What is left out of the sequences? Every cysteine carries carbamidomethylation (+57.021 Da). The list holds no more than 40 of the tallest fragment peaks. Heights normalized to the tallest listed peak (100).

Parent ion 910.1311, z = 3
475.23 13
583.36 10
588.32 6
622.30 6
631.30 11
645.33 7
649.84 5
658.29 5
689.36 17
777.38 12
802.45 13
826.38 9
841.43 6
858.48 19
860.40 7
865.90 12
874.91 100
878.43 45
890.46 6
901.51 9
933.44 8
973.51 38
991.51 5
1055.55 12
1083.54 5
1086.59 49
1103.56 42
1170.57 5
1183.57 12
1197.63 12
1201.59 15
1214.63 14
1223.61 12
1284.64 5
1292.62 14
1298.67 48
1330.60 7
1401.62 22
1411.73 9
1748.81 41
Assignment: APVGALSSALLPPSEDGTSHEEPPLTR
How sure: 60%
Could also be: something else - 40%
Ion assignments: y5 (583.36), y15(2+) (826.38), y16-18(2+) (865.90), y16(2+) (874.91), b24(2+) (1170.57), y11 (1223.61), y16 (1748.81)

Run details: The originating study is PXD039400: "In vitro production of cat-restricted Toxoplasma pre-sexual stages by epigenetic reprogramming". The study's record names Homo sapiens and Toxoplasma gondii RH. Conditions of this sample: strain: RH AP2XII-1 mAID / AP2XI-2 mAID; material: infected human foreskin fibroblast cells; genotype: AP2XII-1 and AP2XI-2 conditional double knockdown (auxin-inducible degron); treatment: indole-3-acetic acid (AP2 depletion); time: 48 h; medium: DMEM with 10% fetal bovine serum. Cleavage enzyme: trypsin. Source instrument: Q Exactive HF.